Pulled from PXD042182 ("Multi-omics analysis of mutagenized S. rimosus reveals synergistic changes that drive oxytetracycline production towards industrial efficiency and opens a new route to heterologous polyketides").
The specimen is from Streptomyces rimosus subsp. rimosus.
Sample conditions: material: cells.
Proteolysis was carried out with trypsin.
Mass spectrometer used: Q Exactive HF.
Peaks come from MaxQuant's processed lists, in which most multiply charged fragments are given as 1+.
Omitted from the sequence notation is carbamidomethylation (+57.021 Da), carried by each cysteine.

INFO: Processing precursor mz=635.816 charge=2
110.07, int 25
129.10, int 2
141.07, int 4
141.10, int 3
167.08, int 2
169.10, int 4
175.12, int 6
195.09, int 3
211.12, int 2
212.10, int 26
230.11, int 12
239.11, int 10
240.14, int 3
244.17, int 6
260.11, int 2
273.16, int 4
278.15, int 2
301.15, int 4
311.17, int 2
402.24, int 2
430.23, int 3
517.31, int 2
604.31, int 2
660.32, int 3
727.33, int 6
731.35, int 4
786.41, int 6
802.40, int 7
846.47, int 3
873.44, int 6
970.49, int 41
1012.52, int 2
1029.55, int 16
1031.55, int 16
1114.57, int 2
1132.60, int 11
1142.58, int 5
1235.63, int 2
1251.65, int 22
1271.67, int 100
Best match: GTAAPAAATEGEPK (prob. 99%)
Theoretical neutral mass: 1269.6201 Da
Intensity explained: 33%
Species: Streptomyces rimosus
Observed mass: 1269.617 Da
Stretches of unproven order: G1-A3, T9-E10, G11-E12, P13-K14
Ion assignments:
  129.10 y1-H2O
  141.07 b2-H2O
  212.10 b3-H2O
  230.11 b3
  240.14 int(AAP)
  244.17 y2
  273.16 a4
  301.15 b4
  311.17 int(AAPA)
  430.23 y4
  660.32 y6
  731.35 y7
  802.40 y8
  873.44 y9
  970.49 y10